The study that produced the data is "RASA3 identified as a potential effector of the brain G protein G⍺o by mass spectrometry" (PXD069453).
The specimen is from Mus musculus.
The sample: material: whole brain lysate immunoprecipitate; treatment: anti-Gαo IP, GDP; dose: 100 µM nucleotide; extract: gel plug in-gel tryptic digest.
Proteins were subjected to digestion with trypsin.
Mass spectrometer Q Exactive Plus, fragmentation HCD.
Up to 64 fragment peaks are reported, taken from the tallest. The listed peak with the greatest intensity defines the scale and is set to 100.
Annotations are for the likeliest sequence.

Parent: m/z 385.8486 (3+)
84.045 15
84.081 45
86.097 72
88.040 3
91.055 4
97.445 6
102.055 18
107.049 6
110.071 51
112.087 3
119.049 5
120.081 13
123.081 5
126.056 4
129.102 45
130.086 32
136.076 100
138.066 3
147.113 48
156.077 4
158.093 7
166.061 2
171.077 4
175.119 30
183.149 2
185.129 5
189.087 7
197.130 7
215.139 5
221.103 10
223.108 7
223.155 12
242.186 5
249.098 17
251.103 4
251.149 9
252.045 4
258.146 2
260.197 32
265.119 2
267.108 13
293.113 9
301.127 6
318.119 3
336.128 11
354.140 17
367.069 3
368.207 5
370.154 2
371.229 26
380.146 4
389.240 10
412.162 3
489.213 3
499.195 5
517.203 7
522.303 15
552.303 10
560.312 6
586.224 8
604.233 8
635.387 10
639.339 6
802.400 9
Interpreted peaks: 147.113 is y1, 260.197 is y2, 389.240 is y3, 552.303 is y4, 639.339 is y5, 802.400 is y6, 354.140 is b3, 517.203 is b4, 604.233 is b5, 129.102 is y1-18, 130.086 is y1-17, 242.186 is y2-18, 371.229 is y3-18, 336.128 is b3-18, 499.195 is b4-18, 586.224 is b5-18, 189.087 is a2, 223.108 is int YS-28, 249.098 is int EH-18, 251.103 is int YS, 265.119 is int YE-28, 267.108 is int EH, 293.113 is int YE, 301.127 is int HY, 380.146 is int SYE, 84.045 is Imm-E-18, 84.081 is Imm-K-17, 86.097 is Imm-L/I, 102.055 is Imm-E, 110.071 is Imm-H, 136.076 is Imm-Y
Leading candidate: SEHYSYELK
Confidence: very strong, 99%
Mods: none; Chemical formula: C52H74N12O18; Explained intensity: 76%; Backbone bonds with an ion: 6 of 8; Observed mass: 1154.524 Da